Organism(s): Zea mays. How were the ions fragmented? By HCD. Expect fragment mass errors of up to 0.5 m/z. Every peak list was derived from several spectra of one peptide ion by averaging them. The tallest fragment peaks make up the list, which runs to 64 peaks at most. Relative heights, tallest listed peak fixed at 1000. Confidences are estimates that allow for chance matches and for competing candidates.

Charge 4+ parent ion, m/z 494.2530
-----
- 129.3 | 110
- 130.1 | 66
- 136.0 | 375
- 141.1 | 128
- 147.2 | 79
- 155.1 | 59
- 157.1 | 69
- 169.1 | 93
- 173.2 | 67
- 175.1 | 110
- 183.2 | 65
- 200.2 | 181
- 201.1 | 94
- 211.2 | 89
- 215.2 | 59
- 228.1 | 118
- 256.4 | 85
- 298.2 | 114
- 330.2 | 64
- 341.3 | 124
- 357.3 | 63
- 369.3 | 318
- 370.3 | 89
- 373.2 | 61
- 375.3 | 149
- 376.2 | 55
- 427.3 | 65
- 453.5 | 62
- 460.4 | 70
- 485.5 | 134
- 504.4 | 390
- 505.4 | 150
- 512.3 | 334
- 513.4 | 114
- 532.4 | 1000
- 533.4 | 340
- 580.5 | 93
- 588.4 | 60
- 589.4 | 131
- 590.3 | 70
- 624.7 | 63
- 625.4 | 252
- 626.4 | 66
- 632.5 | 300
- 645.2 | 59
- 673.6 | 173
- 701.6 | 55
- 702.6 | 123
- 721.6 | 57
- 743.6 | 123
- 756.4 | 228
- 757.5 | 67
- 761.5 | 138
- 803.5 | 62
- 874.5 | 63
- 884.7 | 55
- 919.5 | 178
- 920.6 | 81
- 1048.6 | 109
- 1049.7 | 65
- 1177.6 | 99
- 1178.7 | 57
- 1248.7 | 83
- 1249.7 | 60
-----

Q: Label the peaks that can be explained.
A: y1 +R (175.1), y3 +AE (375.3), y4 +H (512.3), y5 +I (625.4), y6 +M (756.4), y7 +Y (919.5), y7++ (460.4), y8 +E (1048.6), y9 +E (1177.6), y9++ (589.4), y10 +A (1248.7), y11++ +P (673.6), y13++ +YP (803.5), b3 +RVI (369.3), b4 +Y (532.4), y3-H2O (357.3), y9-H2O++ (580.5), a2 (228.1), a3 (341.3), a4 (504.4), immonium Y (136.0), b3 13C (370.3), y3 13C (376.2), y4 13C (513.4), b4 13C (533.4), y5 13C (626.4), y6 13C (757.5), y7 13C (920.6), y8 13C (1049.7), y9 13C (1178.7), y10 13C (1249.7)

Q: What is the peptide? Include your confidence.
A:
- RVIYPPAEEYMIHAER [99%]

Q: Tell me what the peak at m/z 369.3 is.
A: The peak at m/z 369.3 is the ion b3, which here means the first 3 residues (RVI), charge 1+.

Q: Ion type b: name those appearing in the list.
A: b3 and b4.